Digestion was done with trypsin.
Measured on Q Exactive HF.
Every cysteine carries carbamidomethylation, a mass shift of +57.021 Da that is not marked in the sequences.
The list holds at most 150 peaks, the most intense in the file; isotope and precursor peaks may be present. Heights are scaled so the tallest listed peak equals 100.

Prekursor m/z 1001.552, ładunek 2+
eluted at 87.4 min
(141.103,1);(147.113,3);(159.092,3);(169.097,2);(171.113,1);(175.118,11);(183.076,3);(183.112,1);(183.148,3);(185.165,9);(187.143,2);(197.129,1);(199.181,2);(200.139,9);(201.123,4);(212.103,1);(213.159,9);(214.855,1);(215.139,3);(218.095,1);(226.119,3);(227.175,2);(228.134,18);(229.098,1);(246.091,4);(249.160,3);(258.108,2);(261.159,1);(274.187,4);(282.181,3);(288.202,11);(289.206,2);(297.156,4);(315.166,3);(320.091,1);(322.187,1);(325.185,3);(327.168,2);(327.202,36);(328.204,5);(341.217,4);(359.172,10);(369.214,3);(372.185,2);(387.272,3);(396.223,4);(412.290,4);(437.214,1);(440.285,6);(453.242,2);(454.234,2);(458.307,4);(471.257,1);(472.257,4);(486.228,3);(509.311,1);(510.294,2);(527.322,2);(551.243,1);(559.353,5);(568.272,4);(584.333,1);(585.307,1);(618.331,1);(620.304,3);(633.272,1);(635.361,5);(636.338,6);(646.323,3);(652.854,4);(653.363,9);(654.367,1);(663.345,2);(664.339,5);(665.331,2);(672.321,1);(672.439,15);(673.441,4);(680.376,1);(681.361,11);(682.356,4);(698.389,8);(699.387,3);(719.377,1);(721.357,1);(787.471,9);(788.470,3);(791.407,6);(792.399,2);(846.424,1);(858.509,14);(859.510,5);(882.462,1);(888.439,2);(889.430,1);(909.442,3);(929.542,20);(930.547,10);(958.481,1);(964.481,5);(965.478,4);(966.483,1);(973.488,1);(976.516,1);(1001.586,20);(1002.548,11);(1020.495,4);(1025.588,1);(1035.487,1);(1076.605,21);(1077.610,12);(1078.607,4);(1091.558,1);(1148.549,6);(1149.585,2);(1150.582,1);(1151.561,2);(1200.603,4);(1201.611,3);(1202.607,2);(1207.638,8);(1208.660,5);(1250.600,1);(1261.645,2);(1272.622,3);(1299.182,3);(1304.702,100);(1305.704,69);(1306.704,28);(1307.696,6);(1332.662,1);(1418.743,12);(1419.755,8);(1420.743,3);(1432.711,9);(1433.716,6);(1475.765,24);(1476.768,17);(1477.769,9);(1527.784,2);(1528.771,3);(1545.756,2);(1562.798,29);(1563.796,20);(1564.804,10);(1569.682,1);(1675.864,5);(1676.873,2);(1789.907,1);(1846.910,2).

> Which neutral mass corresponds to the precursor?
It is 2001.089 Da, since (m/z − 1.00728) × 2 gives that value.

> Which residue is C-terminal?
R = arginine.

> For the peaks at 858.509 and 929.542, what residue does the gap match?
The distance between the peaks is 71.033, which fits the residue mass of alanine (A), 71.037.

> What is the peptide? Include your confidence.
VLNLSGNPMFAADLTAVLR
Match probability: 90%

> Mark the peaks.
internal AV: 171.113
y1: 175.118
internal LS-H2O: 183.112
a2: 185.165
internal LT-CO: 187.143
internal LT-H2O: 197.129
internal LN-CO: 200.139
internal LS: 201.123
internal NP: 212.103
b2: 213.159
internal LT: 215.139
internal LN: 228.134
internal PM: 229.098
internal AAD: 258.108
y2: 288.202
y2 M+1: 289.206
internal NLS-H2O: 297.156
internal NLS: 315.166
b3: 327.202
b3 M+1: 328.204
internal LNL: 341.217
internal NLSG: 372.185
y3: 387.272
a4: 412.290
b4: 440.285
y4: 458.307
b5-H2O: 509.311
b5-NH3: 510.294
b5: 527.322
y5: 559.353
b6: 584.333
internal PMFAAD: 633.272
y12(2+): 652.854
y6: 672.439
y6 M+1: 673.441
b7-H2O: 680.376
b7-NH3: 681.361
b7: 698.389
b7 M+1: 699.387
y7: 787.471
y7 M+1: 788.470
y8: 858.509
y8 M+1: 859.510
b9-NH3: 909.442
y9: 929.542
y9 M+1: 930.547
y10: 1076.605
y10 M+1: 1077.610
y10 M+2: 1078.607
y11: 1207.638
y12: 1304.702
y12 M+1: 1305.704
y12 M+2: 1306.704
y12 M+3: 1307.696
y13: 1418.743
y13 M+1: 1419.755
y14: 1475.765
y14 M+1: 1476.768
y14 M+2: 1477.769
y15-NH3: 1545.756
y15: 1562.798
y15 M+1: 1563.796
y15 M+2: 1564.804
y16: 1675.864
y16 M+1: 1676.873
y17: 1789.907

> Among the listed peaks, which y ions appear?
y1, y2, y3, y4, y5, y6, y7, y8, y9, y10, y11, y12, y13, y14, y15, y16 and y17.

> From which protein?
Uncharacterized protein (A0A7M7QQB5), residues 347 to 365.

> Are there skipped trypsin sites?
It has none.